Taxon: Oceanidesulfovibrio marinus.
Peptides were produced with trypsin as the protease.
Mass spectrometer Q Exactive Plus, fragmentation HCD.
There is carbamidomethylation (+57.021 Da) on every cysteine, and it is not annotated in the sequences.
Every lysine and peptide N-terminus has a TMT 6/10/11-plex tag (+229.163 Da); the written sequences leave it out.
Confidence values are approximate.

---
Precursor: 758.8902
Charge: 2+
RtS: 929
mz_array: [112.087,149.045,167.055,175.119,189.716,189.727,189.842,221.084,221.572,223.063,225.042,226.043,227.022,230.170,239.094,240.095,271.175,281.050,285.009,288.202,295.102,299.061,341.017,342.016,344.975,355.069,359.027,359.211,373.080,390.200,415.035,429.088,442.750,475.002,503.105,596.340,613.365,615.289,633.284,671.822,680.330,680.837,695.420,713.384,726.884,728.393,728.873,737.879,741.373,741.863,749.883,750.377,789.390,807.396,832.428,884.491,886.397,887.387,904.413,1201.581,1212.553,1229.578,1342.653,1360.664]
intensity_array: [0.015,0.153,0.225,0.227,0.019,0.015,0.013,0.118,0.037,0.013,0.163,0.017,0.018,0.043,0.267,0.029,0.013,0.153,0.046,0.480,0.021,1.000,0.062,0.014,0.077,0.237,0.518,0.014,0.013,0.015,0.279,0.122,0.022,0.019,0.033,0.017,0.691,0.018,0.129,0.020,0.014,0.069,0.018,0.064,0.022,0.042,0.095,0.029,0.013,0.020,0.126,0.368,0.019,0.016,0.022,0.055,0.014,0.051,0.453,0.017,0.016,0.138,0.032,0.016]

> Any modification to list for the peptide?
The answer is no.

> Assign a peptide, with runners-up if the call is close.
CAGDRDPVEIR
Certainty: 99%

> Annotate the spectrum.
613.365 is y5+; 288.202 is y2+; 904.413 is b6+; 750.377 is prec-NH3++; 175.119 is y1+; 1229.578 is b9+; 633.284 is b4+; 749.883 is prec-H2O++; 884.491 is y7+; 887.387 is b6-NH3+; 230.170 is tag ion; 728.393 is y6+; 1342.653 is b10+; 442.750 is y7++; 789.390 is b5+; 615.289 is b9++; 1201.581 is a9+; 596.340 is y5-NH3+; 1212.553 is b9-NH3+; 112.087 is R-NH3 immonium; 390.200 is b1+; 886.397 is b6-H2O+; 271.175 is y2-NH3+

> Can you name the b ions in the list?
b1, b4, b5, b6, b9 and b10.

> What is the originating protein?
L,D-transpeptidase catalytic domain (E8L03_10390, A0ABX6NGZ4), residues 455 to 465 (other genes whose proteins hold it: 1).

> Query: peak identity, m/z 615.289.
m/z 615.289 is due to b9++, that is, the first 9 residues (CAGDRDPVE), charge 2+.